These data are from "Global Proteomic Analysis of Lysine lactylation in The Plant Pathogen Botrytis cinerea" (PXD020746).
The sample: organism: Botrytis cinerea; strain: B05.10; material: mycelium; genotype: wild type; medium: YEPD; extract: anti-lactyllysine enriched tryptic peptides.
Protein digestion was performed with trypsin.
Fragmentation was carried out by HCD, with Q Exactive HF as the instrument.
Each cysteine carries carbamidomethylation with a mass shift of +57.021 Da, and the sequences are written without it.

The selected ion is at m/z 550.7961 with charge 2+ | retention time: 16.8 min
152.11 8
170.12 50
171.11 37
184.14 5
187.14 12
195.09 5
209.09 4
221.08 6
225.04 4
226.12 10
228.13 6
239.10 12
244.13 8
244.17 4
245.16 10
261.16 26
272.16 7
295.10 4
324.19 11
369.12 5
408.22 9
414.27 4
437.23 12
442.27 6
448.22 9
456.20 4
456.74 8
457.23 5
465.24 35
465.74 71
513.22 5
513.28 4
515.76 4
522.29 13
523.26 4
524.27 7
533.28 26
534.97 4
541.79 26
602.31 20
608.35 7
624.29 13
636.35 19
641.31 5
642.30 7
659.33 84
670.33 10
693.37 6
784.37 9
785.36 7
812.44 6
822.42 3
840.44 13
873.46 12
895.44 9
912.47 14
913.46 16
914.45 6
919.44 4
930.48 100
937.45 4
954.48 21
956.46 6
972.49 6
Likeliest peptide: GLGK(hib)GHGFNK
Confidence: 90%
Molecular formula: C49H77N15O14; Theoretical neutral mass: 1099.5774 Da; Bonds covered: 9 of 9; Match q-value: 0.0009; Measured neutral mass: 1099.578 Da; Order not fixed by the main ion series: none
Peak identities:
- y2 +NK, 261.16
- y3 +F, 408.22
- y4 +G, 465.24
- y5 +H, 602.31
- y6 +G, 659.33
- y7 +K(hib), 873.46
- y7++, 437.23
- y8 +G, 930.48
- y8++, 465.74
- y9++ +L, 522.29
- b2 +GL, 171.11
- b3 +G, 228.13
- b4 +K(hib), 442.27
- b6 +GH, 636.35
- b7 +G, 693.37
- b8 +F, 840.44
- b9 +N, 954.48
- y2-NH3, 244.13
- y6-NH3, 642.30
- y8-NH3, 913.46
- y8-NH3++, 457.23
- b8-H2O, 822.42
- b9-NH3, 937.45
- a4, 414.27
- a6, 608.35
- a8, 812.44
- p-H2O++, 541.79
- int(GH), 195.09
- int(GK(hib)-CO), 244.17
- int(GK(hib)), 272.16
- int(HGFN), 456.20